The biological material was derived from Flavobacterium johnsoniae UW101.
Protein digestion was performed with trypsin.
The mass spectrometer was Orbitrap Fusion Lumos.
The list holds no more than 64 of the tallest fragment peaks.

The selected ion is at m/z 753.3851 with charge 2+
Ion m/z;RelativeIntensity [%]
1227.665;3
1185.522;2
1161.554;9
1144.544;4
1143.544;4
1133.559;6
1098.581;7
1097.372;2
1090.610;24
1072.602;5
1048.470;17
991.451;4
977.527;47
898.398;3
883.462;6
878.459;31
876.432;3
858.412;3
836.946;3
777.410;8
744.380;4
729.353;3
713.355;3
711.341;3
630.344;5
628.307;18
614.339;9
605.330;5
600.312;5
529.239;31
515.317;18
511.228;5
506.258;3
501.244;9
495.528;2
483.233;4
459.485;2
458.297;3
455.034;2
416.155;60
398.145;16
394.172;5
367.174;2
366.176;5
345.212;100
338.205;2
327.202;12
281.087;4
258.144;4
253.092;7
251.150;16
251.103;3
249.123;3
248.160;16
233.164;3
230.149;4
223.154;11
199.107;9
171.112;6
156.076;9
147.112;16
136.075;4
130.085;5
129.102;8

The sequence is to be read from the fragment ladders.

The neutral mass is 1504.756 Da for the 2+ precursor at m/z 753.3851.

From the C-terminus, the y series, with water plus one proton (19.018) as its origin:
y1 147.112: +128.094 = K
y2 248.160: +101.048 = T
y3 345.212: +97.052 = P
y4 458.297: +113.085 = L/I
y5 515.317: +57.020 = G
y6 630.344: +115.027 = D
y7 777.410: +147.066 = F
y8 878.459: +101.049 = T
y9 977.527: +99.068 = V
y10 1090.610: +113.083 = L/I
y11 1227.665: +137.055 = H
From the final y ion to the full peptide (MH+): 278.10 = a gap that may be D + Y, or F + M (this step gives no order)

With a proton (1.007) as the starting point, the b ladder from the N-terminus reads:
b 416.155: +415.148 = residues left unassigned
b 529.239: +113.084 = L/I
b 628.307: +99.068 = V
b 729.353: +101.046 = T
b 991.451: +262.098 = a gap that may be D + F, or M + M (this step gives no order)
b 1048.470: +57.019 = G
b 1161.554: +113.084 = L/I
Between the last b ion and the whole peptide (MH+ - H2O): 326.20 = residues left unassigned

What the steps support is {278.10}HLVTFDGLPTK; they leave the rest open. L stands for leucine or isoleucine, which have the same mass.

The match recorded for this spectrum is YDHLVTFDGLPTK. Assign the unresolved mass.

YD weighs 278.090, for the gap of 278.10.
Its calculated mass is 1504.756 Da, and the precursor gives 1504.756.

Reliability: high, 99%
Fragment annotation:
147.112: y1 +K
248.160: y2 +T
345.212: y3 +P
458.297: y4 +L
515.317: y5 +G
630.344: y6 +D
777.410: y7 +F
878.459: y8 +T
977.527: y9 +V
1090.610: y10 +L
1227.665: y11 +H
614.339: y11^2+
416.155: b3 +YDH
529.239: b4 +L
628.307: b5 +V
729.353: b6 +T
991.451: b8 +FD
1048.470: b9 +G
1161.554: b10 +L
129.102: y1-18
130.085: y1-17
230.149: y2-18
327.202: y3-18
1072.602: y10-18
605.330: y11-18^2+
398.145: b3-18
511.228: b4-18
711.341: b6-18
858.412: b7-18
1143.544: b10-18
251.103: a2
501.244: a4
600.312: a5
1133.559: a10
744.380: prec-18^2+
171.112: internal GL
199.107: internal PT
223.154: internal HL-28
249.123: internal TF
251.150: internal HL
253.092: internal DH
366.176: internal DHL
136.075: immonium Y
1144.544: b10-18 iso1